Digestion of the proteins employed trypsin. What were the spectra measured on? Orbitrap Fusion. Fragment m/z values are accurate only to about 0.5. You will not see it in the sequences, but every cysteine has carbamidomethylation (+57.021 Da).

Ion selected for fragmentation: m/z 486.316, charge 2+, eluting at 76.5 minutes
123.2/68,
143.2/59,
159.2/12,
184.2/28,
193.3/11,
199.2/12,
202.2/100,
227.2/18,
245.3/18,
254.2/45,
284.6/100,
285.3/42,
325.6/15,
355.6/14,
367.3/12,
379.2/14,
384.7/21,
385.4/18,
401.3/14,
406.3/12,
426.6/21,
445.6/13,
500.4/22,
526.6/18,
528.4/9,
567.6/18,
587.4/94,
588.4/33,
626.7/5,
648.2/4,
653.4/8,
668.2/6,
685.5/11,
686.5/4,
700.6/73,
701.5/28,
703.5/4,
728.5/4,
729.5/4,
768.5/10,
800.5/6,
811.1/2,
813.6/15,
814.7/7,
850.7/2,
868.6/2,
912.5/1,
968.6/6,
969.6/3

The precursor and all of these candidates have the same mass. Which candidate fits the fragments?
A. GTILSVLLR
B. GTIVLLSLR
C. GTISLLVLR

GTILSVLLR, listed as A. Totals of matched b and y ions: 7 for A, 3 for B and 4 for C.

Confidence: 0.99
Assigned peaks:
m/z 587.4: y5
m/z 700.6: y6
m/z 254.2: b3-H2O
m/z 285.3: y5-H2O++
m/z 588.4: y5 iso1
m/z 701.5: y6 iso1
m/z 500.4: y4
m/z 385.4: b4
m/z 813.6: y7
m/z 401.3: y3
m/z 367.3: b4-H2O
m/z 159.2: b2
m/z 814.7: y7 iso1